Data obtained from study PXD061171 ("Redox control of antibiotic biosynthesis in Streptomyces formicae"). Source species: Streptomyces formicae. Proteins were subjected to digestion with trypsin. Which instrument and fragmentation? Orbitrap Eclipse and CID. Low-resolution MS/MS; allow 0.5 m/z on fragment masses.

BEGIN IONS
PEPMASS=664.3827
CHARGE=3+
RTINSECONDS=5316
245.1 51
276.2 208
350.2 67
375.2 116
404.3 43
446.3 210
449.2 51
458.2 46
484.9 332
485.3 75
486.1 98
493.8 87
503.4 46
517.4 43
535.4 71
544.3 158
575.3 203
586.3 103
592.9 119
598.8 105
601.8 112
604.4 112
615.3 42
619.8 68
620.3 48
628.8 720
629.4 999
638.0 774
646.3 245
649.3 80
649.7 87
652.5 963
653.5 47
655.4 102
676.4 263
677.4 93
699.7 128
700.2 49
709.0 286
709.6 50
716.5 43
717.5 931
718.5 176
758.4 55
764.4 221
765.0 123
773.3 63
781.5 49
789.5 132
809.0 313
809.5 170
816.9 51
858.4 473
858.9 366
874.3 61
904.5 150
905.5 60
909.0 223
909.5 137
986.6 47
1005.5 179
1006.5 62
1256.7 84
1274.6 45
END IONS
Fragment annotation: 276.2 is y2 +TR, 375.2 is y3 +V, 446.3 is y4 +A, 575.3 is y5 +E, 676.4 is y6 +T, 789.5 is y7 +L, 904.5 is y8 +D, 1005.5 is y9 +T, 1274.6 is y12 +PTA, 638.0 is y12^2+, 404.3 is b1 +(+304.21)-V, 503.4 is b2 +V, 604.4 is b3 +T, 717.5 is b4 +L, 986.6 is b7 +PTA, 544.3 is b8^2+ +T, 601.8 is b9^2+ +D, 709.0 is b11^2+ +LT, 809.0 is b13^2+ +EA, 858.4 is b14^2+ +V, 909.0 is b15^2+ +T, 1256.7 is y12-H2O, 628.8 is y12-H2O^2+, 485.3 is b2-H2O, 586.3 is b3-H2O, 535.4 is b8-H2O^2+, 592.9 is b9-H2O^2+, 764.4 is b12-H2O^2+, 677.4 is y6 iso1, 718.5 is b4 iso1, 905.5 is y8 iso1, 1006.5 is y9 iso1
Interpretation: (+304.21)-VVTLPTATDLTEAVTR [99%]
Molecular formula: C81[13C]7H152N20[15N]2O29
Error: -0.4 ppm
Share of listed intensity explained: 58%
Order taken from the database: P5-A7